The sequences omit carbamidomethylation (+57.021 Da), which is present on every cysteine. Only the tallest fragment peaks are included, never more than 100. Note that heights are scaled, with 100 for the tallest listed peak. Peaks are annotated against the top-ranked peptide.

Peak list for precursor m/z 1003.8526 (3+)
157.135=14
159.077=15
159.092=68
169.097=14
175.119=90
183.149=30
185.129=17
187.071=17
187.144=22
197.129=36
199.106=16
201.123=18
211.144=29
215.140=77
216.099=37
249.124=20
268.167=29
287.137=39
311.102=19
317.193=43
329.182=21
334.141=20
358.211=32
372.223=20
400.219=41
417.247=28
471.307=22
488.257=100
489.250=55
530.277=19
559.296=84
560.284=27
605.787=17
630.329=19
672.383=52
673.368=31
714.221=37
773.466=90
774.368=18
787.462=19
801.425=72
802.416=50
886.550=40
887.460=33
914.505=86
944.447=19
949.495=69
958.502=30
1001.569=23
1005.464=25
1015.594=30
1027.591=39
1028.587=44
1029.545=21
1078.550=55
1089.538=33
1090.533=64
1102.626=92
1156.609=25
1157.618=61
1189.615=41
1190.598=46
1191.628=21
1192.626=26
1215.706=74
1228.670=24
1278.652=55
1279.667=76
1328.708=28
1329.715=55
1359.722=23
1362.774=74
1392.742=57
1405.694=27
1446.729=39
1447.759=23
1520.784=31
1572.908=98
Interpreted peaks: no assignments
Proposed sequence: unknown

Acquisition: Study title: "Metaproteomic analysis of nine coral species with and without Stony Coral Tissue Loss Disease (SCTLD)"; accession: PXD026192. Sample conditions: organism: Colpophyllia natans; material: coral nubbin (tissue with skeleton). The digest was prepared with trypsin. Spectra from Orbitrap Fusion Lumos.